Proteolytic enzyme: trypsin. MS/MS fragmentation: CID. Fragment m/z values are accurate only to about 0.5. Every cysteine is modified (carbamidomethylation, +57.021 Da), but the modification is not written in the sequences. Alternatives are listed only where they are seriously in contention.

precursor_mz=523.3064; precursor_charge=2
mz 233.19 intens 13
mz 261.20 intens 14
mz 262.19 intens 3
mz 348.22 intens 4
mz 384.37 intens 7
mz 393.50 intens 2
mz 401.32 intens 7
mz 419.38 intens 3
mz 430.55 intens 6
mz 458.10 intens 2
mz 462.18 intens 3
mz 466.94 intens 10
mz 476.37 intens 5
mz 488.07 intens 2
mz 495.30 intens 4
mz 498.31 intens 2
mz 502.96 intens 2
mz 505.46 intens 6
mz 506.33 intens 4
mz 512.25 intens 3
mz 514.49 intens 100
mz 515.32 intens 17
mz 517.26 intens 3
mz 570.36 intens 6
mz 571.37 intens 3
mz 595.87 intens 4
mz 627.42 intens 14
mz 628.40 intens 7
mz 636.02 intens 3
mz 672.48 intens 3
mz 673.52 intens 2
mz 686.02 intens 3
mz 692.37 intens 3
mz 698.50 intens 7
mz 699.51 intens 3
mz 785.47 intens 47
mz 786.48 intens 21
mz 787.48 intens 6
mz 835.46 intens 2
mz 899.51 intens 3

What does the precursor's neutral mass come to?
The m/z less the proton mass (1.00728), all multiplied by 2, is 1044.598 Da.

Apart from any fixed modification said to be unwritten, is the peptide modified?
The answer is no.

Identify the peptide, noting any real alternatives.
LFSAGPLGGVK (0.99)

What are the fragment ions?
a(2) 233.19
b(2) 261.20
b(3) 348.22
b(4)-H2O 401.32
b(4) 419.38
y(10)^2 466.94
b(5) 476.37
prec-H2O^2 514.49
y(6) 570.36
y(6) 13C 571.37
y(7) 627.42
y(7) 13C 628.40
y(8) 698.50
y(8) 13C 699.51
y(9) 785.47
y(9) 13C 786.48
b(10) 899.51